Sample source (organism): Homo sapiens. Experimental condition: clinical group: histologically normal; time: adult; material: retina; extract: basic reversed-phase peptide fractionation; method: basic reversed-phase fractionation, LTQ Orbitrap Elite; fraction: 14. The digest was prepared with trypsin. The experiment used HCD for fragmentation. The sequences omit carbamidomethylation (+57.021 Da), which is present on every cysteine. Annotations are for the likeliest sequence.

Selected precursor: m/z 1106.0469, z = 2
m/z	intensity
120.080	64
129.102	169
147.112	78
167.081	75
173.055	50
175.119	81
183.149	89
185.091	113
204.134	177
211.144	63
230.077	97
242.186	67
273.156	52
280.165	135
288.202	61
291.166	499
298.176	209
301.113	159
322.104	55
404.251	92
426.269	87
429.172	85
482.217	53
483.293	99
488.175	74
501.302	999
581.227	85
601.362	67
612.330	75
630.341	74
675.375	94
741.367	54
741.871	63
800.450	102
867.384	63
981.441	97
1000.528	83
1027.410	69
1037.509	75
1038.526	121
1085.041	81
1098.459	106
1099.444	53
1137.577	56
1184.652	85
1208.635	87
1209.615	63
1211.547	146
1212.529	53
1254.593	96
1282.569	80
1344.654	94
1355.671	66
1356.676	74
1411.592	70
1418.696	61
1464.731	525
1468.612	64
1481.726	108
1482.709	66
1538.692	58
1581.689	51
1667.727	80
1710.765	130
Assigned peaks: y1-H2O (129.102); y1 (147.112); b1 (173.055); internal PL-CO (183.149); y2 (204.134); internal PL (211.144); b2 (230.077); y3-H2O (273.156); internal PLS-H2O (280.165); y3 (291.166); internal PLS (298.176); b3 (301.113); y4 (404.251); b4 (429.172); internal LHCA (482.217); y5-H2O (483.293); y5 (501.302); y6-H2O (612.330); y6 (630.341); y14^2 (741.367); y14^2 isotope (741.871); y8 (800.450); b8 (867.384); y10 (1000.528); b9 (1027.410); b10 (1098.459); y12 (1184.652); b11 (1211.547); a12 (1254.593); b12 (1282.569); y14-NH3 (1464.731); y14 (1481.726); b16 (1710.765)
Match: (carb)-EGAQTSLHCALAEGLEPLSGK (90%)
PTMs: carbamylation on the N-terminus
Molecular formula: C92H151N27O34S
Calculated mass: 2210.0637 Da
Mass error: +7.0 ppm
Share of listed intensity explained: 68%
Protein's organism: Homo sapiens
Neutral mass: 2210.079 Da
Residues the ladder does not order: T5-L7, G14-L15